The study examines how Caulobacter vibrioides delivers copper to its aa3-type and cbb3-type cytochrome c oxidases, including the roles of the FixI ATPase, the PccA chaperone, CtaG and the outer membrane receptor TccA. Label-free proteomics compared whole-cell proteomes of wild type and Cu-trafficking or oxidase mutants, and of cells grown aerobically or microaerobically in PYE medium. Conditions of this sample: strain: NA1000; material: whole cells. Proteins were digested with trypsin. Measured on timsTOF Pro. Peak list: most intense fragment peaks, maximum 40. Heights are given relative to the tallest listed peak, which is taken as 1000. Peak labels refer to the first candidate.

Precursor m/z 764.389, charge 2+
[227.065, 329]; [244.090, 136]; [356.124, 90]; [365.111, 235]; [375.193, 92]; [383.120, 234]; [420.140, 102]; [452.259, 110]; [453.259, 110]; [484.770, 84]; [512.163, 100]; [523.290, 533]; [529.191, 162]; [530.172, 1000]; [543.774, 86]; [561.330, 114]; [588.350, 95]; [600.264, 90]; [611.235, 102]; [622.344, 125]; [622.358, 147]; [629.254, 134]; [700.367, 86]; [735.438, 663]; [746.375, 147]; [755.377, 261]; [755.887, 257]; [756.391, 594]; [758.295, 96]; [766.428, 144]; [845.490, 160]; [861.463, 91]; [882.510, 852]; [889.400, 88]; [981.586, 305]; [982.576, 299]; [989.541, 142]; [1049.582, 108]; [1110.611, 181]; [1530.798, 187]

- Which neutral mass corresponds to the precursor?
  That works out to 1526.763 Da: (m/z − 1.00728) × 2.

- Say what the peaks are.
  452.259 (y4), 523.290 (y5), 622.358 (y6), 735.438 (y7), 882.510 (y8), 981.586 (y9), 1110.611 (y10), 700.367 (y13++), 244.090 (b2), 227.065 (b2-NH3), 529.191 (b5-H2O), 530.172 (b5-NH3), 889.400 (b8-NH3), 755.377 (precursor-H2O++), 755.887 (precursor-NH3++)

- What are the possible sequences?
  QDSSEVFLVATGFK 0.99

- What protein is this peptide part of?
  Ribosomal RNA large subunit methyltransferase E (rlmE, Q9A7V4), residues 211 to 224.